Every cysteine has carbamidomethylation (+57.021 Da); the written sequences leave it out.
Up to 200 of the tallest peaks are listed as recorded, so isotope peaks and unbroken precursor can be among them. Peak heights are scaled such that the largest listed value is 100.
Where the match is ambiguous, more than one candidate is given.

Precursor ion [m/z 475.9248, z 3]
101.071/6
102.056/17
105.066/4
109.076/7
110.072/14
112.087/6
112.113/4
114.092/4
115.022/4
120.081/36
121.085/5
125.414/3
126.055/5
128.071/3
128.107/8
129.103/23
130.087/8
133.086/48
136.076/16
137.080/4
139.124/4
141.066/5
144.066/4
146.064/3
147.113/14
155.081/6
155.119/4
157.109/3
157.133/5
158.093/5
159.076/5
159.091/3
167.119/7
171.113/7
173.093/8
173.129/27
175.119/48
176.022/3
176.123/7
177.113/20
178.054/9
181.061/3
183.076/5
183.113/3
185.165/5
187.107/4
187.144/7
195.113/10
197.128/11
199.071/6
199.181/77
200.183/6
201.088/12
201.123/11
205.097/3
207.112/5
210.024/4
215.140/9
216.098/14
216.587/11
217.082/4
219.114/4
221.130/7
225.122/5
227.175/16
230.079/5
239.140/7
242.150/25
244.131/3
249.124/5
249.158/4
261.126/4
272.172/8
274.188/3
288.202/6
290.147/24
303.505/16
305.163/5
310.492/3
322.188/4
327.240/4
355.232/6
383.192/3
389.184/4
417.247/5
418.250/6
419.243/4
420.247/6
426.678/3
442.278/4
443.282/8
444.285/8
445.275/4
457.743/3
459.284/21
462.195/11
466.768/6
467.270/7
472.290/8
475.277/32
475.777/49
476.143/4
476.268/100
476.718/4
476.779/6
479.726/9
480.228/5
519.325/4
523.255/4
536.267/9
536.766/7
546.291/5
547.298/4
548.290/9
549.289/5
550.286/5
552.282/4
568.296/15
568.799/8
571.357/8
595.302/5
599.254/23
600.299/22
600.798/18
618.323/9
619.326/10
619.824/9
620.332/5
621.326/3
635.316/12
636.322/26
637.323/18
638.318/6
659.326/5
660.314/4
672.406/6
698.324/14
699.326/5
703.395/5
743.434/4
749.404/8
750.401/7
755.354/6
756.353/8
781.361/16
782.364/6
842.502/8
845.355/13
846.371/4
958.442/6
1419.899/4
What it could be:
1) LIGALIM(ox)VHGDDR (near certain)
Modifications: oxidation on M7
Calculated mass: 1424.7446 Da
Mass error: +5.6 ppm
Matched intensity: 29%
Neutral mass: 1424.753 Da
Fragment matches:
  110.072 imm(H)
  112.087 imm(R-17)
  157.109 y1-18
  158.093 y1-17
  175.119 y1
  176.123 y1 M+1
  199.181 a2
  200.183 a2 M+1
  227.175 b2
  242.150 internal-IGA
  290.147 y2
  327.240 a4
  355.232 b4
  462.195 y4
  479.726 y8^2+
  480.228 y8^2+ M+1
  536.267 y9^2+
  536.766 y9^2+ M+1
  568.296 y11-64^2+
  568.799 y11-64^2+ M+1
  599.254 y5
  600.299 y11^2+
  600.798 y11^2+ M+1
  698.324 y6
  699.326 y6 M+1
  781.361 y7-64
  782.364 y7-64 M+1
  845.355 y7
  958.442 y8

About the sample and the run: The material is from Cohnella sp. Recorded for this sample: strain: 56 VKM B-36720; genome: JAZDQE000000000; material: culture supernatant (secretome); extract: in-gel tryptic digest. Enzyme: trypsin. MS2 spectra: HCD, acquired on Q Exactive HF.